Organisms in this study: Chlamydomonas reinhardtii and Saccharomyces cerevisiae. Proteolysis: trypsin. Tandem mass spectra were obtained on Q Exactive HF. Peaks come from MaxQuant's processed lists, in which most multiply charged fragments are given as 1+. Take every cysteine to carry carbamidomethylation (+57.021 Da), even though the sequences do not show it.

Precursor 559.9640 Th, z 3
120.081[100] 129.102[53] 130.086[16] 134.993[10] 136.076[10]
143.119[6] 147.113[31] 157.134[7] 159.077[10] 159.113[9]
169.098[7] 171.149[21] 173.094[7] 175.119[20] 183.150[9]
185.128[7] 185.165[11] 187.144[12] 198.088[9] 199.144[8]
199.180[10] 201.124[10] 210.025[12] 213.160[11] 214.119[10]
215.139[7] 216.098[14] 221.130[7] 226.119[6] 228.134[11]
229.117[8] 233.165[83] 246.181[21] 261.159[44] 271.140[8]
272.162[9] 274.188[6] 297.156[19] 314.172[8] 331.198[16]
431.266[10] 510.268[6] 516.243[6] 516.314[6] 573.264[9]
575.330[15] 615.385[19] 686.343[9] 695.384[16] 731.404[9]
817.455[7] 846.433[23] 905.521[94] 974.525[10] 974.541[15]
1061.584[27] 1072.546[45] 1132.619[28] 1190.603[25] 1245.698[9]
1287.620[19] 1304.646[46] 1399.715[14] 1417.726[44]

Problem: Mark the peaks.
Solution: y1 +K (147.113) | y2 +V (246.181) | y5 +NGV (516.314) | y7 +NT (731.404) | y8 +D (846.433) | y9 +K (974.525) | y11 +TD (1190.603) | y12 +N (1304.646) | y13 +I (1417.726) | b2 +FL (261.159) | y1-18 (129.102) | y1-17 (130.086) | y12-17 (1287.620) | y13-18 (1399.715) | a2 (233.165) | int(VV-28) (171.149) | int(NT-18) (198.088) | int(VV) (199.144) | int(NT) (216.098) | int(IN) (228.134) | int(NGV) (271.140) | F immonium (120.081)

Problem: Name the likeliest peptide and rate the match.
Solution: FLINTDKDNTNGVVK (99%)

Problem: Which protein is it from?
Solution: Ribosome biogenesis protein MAK21 (MAK21, Q12176, Saccharomyces cerevisiae), residues 501 to 515.

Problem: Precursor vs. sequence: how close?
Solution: Theory gives m/z 559.9651; the error is then -1.9 ppm.

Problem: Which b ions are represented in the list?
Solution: b2.

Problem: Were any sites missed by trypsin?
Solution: 1, located after K7.